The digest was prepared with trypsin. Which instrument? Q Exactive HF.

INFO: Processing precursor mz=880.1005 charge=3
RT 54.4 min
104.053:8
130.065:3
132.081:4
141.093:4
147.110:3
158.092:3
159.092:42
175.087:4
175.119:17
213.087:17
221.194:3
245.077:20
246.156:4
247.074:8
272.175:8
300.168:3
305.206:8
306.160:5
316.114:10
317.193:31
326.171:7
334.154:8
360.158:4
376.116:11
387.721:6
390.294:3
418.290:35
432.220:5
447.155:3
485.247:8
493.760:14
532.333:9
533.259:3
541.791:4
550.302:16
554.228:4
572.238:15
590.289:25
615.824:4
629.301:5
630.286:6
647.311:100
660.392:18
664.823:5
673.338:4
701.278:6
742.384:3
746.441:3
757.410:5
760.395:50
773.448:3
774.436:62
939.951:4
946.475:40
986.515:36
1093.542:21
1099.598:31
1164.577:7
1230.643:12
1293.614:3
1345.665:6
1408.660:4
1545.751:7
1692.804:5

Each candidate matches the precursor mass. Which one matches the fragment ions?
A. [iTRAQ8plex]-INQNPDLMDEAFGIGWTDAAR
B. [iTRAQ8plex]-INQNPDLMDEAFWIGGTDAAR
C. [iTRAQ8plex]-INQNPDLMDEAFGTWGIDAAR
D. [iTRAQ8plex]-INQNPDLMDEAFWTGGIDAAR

Choice B ([iTRAQ8plex]-INQNPDLMDEAFWIGGTDAAR).

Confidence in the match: near certain
Fragment assignments: y7 at 647.311, b4 at 774.436, y8 at 760.395, imm W at 159.092, y9 at 946.475, b6 at 986.515, b1 at 418.290, y3 at 317.193, b7 at 1099.598, y6 at 590.289, y10 at 1093.542, internal-DE at 245.077, b3 at 660.392, y1 at 175.119, internal-PD at 213.087, internal-PDLMD at 572.238, b8 at 1230.643, internal-MDE at 376.116, internal-DEA at 316.114, b2 at 532.333, internal-FW at 334.154, internal-MD at 247.074, imm M at 104.053, y11 at 1164.577, internal-PDL at 326.171, b11 at 1545.751, internal-PDLMDE at 701.278, b9 at 1345.665, y7-NH3 at 630.286, y4 at 432.220, b12 at 1692.804, internal-FW-CO at 306.160, b4-NH3 at 757.410, y7-H2O at 629.301, y13 at 1408.660, y2 at 246.156, internal-DLM at 360.158, y3-NH3 at 300.168, internal-MDEA at 447.155, y1-NH3 at 158.092, y8-H2O at 742.384, y12 at 1293.614, a4 at 746.441, y5 at 533.259